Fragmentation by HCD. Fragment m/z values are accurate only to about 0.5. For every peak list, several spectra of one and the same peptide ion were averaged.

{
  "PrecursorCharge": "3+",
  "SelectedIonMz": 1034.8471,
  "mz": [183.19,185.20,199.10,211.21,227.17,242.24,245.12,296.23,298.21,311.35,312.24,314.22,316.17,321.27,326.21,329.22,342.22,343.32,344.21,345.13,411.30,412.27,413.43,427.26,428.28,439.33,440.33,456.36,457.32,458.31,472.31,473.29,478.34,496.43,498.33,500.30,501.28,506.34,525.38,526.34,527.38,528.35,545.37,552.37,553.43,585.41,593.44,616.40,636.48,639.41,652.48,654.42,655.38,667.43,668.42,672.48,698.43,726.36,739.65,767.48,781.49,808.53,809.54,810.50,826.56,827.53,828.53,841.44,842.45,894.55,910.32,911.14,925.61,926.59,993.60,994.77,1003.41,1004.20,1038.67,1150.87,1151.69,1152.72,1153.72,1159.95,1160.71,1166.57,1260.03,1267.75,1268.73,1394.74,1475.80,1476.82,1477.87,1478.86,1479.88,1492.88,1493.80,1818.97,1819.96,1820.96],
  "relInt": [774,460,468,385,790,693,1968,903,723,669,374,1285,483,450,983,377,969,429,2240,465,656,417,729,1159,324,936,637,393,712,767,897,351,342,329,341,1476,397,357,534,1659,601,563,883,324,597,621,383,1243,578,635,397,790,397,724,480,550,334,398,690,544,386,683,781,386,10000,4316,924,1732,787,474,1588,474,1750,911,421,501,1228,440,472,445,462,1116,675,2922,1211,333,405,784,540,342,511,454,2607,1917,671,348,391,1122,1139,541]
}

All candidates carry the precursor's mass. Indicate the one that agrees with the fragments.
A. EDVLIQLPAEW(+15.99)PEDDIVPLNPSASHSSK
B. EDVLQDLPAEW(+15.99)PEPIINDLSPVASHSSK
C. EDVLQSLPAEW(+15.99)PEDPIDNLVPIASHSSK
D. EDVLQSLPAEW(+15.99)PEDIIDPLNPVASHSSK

Choice C (EDVLQSLPAEW(+15.99)PEDPIDNLVPIASHSSK).

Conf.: 99%
Marked peaks: y8+ 826.56 | y8+ iso1 827.53 | y21++ 1159.95 | y14+ 1477.87 | b3+ 344.21 | b2+ 245.12 | y9+ 925.61 | y17++ 910.32 | y6+ 616.40 | y17+ iso1 1819.96 | y17+ 1818.97 | y11+ 1152.72 | b3-H2O+ 326.21 | b4-H2O+ 439.33 | y9+ iso1 926.59 | y5+ 545.37 | b6-H2O+ 654.42 | b2-H2O+ 227.17 | y12+ 1267.75 | y8-NH3+ 809.54 | y4+ 458.31 | b4+ 457.32 | y14++ 739.65 | y8-H2O+ 808.53 | y11+ iso1 1153.72 | b5+ 585.41 | b6+ 672.48 | b7-H2O+ 767.48 | y12+ iso1 1268.73 | a3+ 316.17 | y10+ 1038.67 | y3+ 321.27 | b13-NH3+ 1493.80 | y8-NH3+ iso1 810.50